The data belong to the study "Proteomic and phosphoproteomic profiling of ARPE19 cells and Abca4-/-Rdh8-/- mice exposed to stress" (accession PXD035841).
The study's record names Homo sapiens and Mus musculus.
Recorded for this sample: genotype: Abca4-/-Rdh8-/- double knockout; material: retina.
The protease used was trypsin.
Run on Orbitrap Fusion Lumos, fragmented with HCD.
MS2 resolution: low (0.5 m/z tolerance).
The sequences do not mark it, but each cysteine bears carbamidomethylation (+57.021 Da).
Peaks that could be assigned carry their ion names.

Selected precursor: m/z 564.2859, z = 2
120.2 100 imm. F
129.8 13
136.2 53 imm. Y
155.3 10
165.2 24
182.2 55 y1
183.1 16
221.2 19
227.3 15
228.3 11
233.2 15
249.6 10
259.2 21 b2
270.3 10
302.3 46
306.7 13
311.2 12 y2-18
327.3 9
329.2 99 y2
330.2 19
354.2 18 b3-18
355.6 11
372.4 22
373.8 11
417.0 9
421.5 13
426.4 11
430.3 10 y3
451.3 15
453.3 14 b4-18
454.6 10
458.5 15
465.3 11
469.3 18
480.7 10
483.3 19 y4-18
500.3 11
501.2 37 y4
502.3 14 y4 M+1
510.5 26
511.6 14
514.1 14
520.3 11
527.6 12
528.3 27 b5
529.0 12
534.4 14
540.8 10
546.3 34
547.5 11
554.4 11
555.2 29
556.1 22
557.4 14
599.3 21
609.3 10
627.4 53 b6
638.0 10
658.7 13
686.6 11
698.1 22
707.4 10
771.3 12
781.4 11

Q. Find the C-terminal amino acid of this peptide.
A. The residue is tyrosine (Y).

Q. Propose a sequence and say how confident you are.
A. {"EEIVGVATFY": 0.99}

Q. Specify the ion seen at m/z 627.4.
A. Peak m/z 627.4 -> b6: the first 6 residues (EEIVGV), charge 1+.

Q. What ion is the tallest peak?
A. The m/z 120.2 peak is imm. F, meaning the immonium ion of phenylalanine.